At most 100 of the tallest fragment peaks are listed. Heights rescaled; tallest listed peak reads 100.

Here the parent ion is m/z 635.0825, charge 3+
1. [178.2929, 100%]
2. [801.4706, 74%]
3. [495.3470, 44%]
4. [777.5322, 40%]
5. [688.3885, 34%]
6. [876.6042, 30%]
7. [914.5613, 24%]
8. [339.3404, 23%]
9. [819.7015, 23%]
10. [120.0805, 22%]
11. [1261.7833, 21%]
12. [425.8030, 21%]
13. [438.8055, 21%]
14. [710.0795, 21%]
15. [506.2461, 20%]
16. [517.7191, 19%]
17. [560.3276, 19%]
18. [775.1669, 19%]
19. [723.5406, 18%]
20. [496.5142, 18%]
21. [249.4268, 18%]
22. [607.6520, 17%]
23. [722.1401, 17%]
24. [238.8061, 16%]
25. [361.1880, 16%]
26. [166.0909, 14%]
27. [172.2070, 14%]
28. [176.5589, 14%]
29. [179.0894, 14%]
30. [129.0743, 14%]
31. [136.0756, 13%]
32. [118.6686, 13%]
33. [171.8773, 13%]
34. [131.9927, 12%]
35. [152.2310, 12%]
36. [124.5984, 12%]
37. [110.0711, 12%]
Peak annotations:
| m/z | ion |
|---|---|
| 801.47 | y6 |
| 495.35 | b9^2 |
| 777.53 | b7 |
| 688.39 | y5 |
| 876.60 | b8 |
| 914.56 | y7 |
| 438.81 | b8^2 |
| 560.33 | y4 |
First choice: ARLIPIIVLLLQKAWR
Reliability: 90%
PTMs: none
Elemental formula: C92H159N25O18
Theoretical neutral mass: 1902.2295 Da
Matched intensity: 33%
Bonds covered: 6 of 15
Protein match: Unconventional myosin-Ig (Myo1g, Q5SUA5)
Position in protein: 713-728
Order taken from the database: A1-I7, K13-R16

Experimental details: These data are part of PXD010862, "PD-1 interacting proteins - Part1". The sample is from Mus musculus. Conditions of this sample: material: CD4+ effector T cells; extract: Strep-Tactin affinity purification of PD-1 complexes. The protein sample was treated with trypsin for digestion. Mass spectrometer: Orbitrap Fusion Lumos. Fragment m/z values are singly charged equivalents where a charge could be assigned, and as recorded otherwise.